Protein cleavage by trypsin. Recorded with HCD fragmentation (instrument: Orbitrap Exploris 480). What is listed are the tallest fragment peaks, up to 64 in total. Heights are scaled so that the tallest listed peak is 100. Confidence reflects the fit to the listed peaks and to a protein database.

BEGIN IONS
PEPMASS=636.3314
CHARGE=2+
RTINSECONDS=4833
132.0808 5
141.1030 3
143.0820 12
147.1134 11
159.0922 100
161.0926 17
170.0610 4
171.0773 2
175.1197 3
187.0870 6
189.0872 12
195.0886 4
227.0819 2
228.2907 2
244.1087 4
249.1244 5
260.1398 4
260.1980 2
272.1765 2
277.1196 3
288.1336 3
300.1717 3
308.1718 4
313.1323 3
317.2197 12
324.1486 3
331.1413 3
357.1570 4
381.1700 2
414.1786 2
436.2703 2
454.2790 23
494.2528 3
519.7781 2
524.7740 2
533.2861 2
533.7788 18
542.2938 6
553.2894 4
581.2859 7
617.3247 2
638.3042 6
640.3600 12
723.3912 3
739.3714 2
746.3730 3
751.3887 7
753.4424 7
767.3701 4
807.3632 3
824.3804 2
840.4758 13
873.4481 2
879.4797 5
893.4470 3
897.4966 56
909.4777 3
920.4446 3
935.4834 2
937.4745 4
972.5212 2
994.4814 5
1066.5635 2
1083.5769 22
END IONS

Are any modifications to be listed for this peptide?
No modifications to list.

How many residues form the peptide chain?
The peptide is 11 residues long.

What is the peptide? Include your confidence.
STWGSLWHGIK
Reliability: 99%

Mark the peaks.
159.0922 W immonium
897.4966 y8
454.2790 y4
1083.5769 y9
533.7788 y9-NH3++
161.0926 a2
840.4758 y7
317.2197 y3
189.0872 b2
640.3600 y5
147.1134 y1
753.4424 y6
542.2938 y9++
879.4797 y8-H2O
260.1398 int. TW-CO
308.1718 int. HGI
195.0886 int. HG
357.1570 b3-H2O
244.1087 int. WG
331.1413 int. WGS
324.1486 int. WH
494.2528 int. LWHG
288.1336 int. TW
313.1323 int. WGS-H2O
300.1717 int. LW
414.1786 b4-H2O
381.1700 int. WHG
272.1765 int. LW-CO
171.0773 b2-H2O
533.2861 y9-H2O++
436.2703 y4-H2O
260.1980 y2

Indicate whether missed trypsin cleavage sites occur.
Zero.

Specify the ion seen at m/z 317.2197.
The peak at m/z 317.2197 belongs to y3, i.e. the last 3 residues (GIK), charge 1+.